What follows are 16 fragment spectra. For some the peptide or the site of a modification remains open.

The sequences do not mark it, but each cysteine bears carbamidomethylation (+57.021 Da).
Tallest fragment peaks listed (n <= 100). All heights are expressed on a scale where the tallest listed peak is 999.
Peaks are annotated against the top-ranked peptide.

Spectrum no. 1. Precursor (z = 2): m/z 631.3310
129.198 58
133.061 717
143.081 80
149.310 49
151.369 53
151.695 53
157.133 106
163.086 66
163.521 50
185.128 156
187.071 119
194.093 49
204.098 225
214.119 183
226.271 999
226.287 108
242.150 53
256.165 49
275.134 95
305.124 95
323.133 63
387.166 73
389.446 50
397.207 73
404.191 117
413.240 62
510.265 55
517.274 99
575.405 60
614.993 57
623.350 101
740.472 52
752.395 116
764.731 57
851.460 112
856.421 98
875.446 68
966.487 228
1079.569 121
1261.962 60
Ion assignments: nothing assigned
Rank 1: unassigned

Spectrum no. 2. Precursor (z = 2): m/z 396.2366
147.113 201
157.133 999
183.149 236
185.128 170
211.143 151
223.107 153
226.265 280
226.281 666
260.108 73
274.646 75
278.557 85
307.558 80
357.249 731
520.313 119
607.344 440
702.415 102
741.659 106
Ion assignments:
y1+	147.113
a2+	157.133
internal PI-CO	183.149
b2+	185.128
internal PI	211.143
y3+	357.249
y4+	520.313
y5+	607.344
y6-H2O+	702.415
Rank 1: ALSYPIK - moderate

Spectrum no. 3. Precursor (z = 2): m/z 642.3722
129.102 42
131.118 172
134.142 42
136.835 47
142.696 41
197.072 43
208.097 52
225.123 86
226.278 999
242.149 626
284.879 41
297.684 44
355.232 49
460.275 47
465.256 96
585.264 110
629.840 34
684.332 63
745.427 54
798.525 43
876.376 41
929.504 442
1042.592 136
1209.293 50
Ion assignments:
y1-H2O+	129.102
b2-NH3+	225.123
b2+	242.149
b3+	355.232
y4+	460.275
y8++	465.256
internal PSWVD	585.264
internal PSWVDV	684.332
y6+	745.427
y8+	929.504
y9+	1042.592
Rank 1: IQLPSWVDVVK - high
Molecular formula: C61H98N14O16
Calculated monoisotopic mass: 1282.7285 Da
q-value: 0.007
Protein match: Small ribosomal subunit protein eS19 (CHLRE_02g106600v5, A8I403)

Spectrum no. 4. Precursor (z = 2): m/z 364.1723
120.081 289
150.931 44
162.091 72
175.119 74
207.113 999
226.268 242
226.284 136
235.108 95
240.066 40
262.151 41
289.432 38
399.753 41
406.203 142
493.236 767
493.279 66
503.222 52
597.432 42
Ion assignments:
immonium F	120.081
y1+	175.119
a2+	207.113
b2+	235.108
y2+	262.151
y4+	406.203
y5+	493.236
Rank 1: SFSGSSR - moderate

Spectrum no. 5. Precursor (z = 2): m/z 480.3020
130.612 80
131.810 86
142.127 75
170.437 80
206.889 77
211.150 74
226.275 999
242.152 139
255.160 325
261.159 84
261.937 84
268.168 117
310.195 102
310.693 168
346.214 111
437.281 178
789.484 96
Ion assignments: nothing assigned
Rank 1: no reliable match

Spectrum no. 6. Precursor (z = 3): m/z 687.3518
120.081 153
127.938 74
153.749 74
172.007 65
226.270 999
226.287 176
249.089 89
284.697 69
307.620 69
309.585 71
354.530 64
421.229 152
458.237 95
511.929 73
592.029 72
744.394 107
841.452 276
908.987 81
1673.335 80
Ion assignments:
immonium F	120.081
b2+	249.089
y9++	421.229
internal PVFN	458.237
y8+	744.394
y9+	841.452
Rank 1: M(+15.99)TELGIPVFNTPGANANAVK - low

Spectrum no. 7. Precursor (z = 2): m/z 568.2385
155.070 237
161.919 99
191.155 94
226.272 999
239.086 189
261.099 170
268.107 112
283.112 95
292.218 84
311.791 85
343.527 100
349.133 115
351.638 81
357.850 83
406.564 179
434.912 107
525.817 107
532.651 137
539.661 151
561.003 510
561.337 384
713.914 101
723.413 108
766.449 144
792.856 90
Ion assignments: nothing assigned
Rank 1: no peptide assigned

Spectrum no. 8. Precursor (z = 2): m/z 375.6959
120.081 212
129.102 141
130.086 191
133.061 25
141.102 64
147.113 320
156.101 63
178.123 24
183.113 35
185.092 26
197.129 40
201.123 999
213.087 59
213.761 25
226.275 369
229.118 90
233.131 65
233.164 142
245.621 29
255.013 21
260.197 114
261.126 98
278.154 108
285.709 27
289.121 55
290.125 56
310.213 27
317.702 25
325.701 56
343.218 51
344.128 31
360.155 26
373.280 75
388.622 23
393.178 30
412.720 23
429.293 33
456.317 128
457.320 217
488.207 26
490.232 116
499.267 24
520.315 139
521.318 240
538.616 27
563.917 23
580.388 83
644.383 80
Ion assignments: nothing assigned
Rank 1: no confident match

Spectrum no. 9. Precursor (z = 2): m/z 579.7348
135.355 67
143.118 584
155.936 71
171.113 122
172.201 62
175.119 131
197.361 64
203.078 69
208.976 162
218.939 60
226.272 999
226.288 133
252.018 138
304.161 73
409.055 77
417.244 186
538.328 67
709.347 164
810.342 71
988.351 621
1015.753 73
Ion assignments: nothing assigned
Rank 1: unidentified

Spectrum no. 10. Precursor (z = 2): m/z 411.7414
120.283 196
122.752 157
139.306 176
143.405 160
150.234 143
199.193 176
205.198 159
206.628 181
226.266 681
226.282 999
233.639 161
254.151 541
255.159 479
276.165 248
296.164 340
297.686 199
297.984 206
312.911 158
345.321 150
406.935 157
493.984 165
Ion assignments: nothing assigned
Rank 1: unassigned

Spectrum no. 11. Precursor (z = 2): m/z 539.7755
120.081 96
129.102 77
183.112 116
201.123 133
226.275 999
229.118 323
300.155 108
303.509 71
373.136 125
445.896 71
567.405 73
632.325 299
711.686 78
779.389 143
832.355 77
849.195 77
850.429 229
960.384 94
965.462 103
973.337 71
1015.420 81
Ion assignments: nothing assigned
Rank 1: none found

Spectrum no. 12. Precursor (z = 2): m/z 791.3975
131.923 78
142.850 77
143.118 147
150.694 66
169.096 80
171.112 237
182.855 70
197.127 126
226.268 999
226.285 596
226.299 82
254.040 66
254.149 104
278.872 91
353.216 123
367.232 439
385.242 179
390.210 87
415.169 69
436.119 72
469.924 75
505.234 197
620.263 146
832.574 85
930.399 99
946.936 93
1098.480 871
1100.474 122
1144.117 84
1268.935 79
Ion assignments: nothing assigned
Rank 1: no reliable match

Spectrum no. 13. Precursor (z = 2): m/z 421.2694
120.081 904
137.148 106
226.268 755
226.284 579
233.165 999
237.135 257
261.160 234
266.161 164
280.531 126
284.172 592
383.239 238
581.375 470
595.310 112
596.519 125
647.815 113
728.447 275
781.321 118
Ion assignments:
immonium F	120.081
a2+	233.165
internal VH	237.135
b2+	261.160
y2-H2O+	266.161
y2+	284.172
y3+	383.239
y5+	581.375
y6+	728.447
Rank 1: LFVVVHK - high
Molecular formula: C42H68N10O8
Calculated monoisotopic mass: 840.5222 Da
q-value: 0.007
Protein match: RRM domain-containing protein (CHLRE_12g544050v5, A0A2K3D6P2)

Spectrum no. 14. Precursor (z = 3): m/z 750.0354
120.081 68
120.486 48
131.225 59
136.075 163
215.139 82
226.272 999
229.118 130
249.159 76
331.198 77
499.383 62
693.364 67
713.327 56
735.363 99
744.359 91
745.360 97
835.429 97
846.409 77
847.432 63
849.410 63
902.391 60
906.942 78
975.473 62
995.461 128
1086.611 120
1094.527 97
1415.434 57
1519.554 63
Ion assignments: nothing assigned
Rank 1: not identified

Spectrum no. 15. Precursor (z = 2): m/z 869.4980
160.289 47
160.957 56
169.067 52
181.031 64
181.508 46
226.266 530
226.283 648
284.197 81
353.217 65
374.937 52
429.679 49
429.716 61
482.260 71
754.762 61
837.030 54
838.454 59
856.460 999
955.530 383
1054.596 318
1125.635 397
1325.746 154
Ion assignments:
b3+	284.197
b5-H2O+	482.260
y8-H2O+	838.454
y8+	856.460
y9+	955.530
y10+	1054.596
y11+	1125.635
y13+	1325.746
Rank 1: LGLESLAVVPVSQAQAR - high
Molecular formula: C76H132N22O24
Calculated monoisotopic mass: 1736.9785 Da
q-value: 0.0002
Protein match: RNA helicase (CHLRE_07g329150v5, A0A2K3DJQ8)

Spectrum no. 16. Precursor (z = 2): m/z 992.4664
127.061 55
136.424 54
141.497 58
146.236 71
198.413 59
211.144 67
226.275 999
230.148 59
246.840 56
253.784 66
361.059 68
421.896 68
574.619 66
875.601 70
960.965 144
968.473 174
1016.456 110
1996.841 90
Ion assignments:
b2+	211.144
y8+	968.473
b10+	1016.456
Rank 1: IPMGGTDCALPM(+15.99)IYATEK - low

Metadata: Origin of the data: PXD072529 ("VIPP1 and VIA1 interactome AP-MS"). Species listed for the study: Synechocystis sp. PCC 6803 and Chlamydomonas reinhardtii. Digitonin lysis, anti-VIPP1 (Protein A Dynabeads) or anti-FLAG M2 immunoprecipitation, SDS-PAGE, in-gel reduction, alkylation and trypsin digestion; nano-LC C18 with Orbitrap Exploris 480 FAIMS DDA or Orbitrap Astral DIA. The sample: extract: co-immunoprecipitation eluate, in-gel trypsin digest. The proteins had been digested by trypsin. Frag. method: HCD.